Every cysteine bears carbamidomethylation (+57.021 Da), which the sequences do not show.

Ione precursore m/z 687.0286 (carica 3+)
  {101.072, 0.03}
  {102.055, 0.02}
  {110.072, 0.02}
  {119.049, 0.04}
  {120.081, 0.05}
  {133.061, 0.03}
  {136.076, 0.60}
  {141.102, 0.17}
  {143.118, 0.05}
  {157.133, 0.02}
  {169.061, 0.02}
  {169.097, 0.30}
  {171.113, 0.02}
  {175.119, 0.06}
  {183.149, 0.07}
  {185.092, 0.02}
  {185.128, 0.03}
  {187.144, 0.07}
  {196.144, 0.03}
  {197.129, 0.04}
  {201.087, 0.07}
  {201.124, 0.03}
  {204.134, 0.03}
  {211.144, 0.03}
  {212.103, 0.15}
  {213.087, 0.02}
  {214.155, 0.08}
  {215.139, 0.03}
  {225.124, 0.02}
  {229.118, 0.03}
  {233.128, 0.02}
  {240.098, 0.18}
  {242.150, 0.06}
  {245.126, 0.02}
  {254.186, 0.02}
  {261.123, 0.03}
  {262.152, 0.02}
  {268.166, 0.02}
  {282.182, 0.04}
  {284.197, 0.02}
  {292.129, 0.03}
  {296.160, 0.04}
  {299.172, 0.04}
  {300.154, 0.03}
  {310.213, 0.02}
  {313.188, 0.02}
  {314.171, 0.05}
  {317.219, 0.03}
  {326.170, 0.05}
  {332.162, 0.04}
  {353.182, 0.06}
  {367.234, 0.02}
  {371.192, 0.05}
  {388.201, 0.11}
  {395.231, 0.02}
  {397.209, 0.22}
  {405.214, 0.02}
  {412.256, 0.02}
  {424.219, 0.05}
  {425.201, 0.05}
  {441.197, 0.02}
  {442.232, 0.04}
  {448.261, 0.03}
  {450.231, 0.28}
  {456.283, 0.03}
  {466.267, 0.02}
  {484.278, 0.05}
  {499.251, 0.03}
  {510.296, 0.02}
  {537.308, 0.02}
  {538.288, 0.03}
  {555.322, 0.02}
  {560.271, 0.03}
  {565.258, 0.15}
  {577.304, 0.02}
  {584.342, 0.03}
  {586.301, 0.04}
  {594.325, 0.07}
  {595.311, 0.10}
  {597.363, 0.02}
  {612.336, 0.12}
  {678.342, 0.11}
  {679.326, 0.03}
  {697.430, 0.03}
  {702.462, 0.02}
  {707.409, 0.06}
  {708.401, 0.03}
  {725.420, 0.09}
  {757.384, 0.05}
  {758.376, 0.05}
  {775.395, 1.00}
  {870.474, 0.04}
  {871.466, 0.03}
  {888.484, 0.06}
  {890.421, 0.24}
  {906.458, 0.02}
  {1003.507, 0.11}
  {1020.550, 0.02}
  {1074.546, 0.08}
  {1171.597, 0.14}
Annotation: 175.119 is y1+ +R, 262.152 is y2+ +S, 450.231 is y4+ +ST, 565.258 is y5+ +D, 678.342 is y6+ +L, 775.395 is y7+ +P, 388.201 is y7++, 890.421 is y8+ +D, 1003.507 is y9+ +I, 1074.546 is y10+ +A, 1171.597 is y11+ +P, 586.301 is y11++, 242.150 is b2+ +QI, 313.188 is b3+ +A, 442.232 is b4+ +E, 612.336 is b6+ +LG, 725.420 is b7+ +I, 888.484 is b8+ +Y, 245.126 is y2-NH3+, 757.384 is y7-H2O+, 758.376 is y7-NH3+, 225.124 is b2-NH3+, 296.160 is b3-NH3+, 424.219 is b4-H2O+, 425.201 is b4-NH3+, 537.308 is b5-H2O+, 538.288 is b5-NH3+, 594.325 is b6-H2O+, 595.311 is b6-NH3+, 707.409 is b7-H2O+, 870.474 is b8-H2O+, 871.466 is b8-NH3+, 101.072 is a1+, 214.155 is a2+, 584.342 is a6+, 141.102 is int(PA-CO), 143.118 is int(LG-CO), 157.133 is int(IA-CO), 169.097 is int(PA), 171.113 is int(LG), 183.149 is int(PL-CO), 185.092 is int(DP-CO), 185.128 is int(IA), 201.087 is int(AE), 201.124 is int(ID-CO), 211.144 is int(PL), 213.087 is int(DP), 229.118 is int(ID), 233.128 is int(YP-CO), 261.123 is int(YP), 282.182 is int(PAI), 284.197 is int(LGI), 300.154 is int(ELG), 314.171 is int(IAE), 326.170 is int(IDP), 332.162 is int(YPA), 371.192 is int(AELG), 397.209 is int(PAID), 441.197 is int(DPLD), 102.055 is immonium E, 136.076 is immonium Y
ID: QIAELGIYPAIDPLDSTSR (prob. 0.99)
Mods: none; Molecular formula: C91H147N23O31; Calculated monoisotopic mass: 2058.0633 Da; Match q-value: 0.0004; Neutral mass: 2058.064 Da

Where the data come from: Sample: Methylomonas sp. Digestion enzyme: trypsin. Which instrument and fragmentation? Q Exactive Plus and HCD.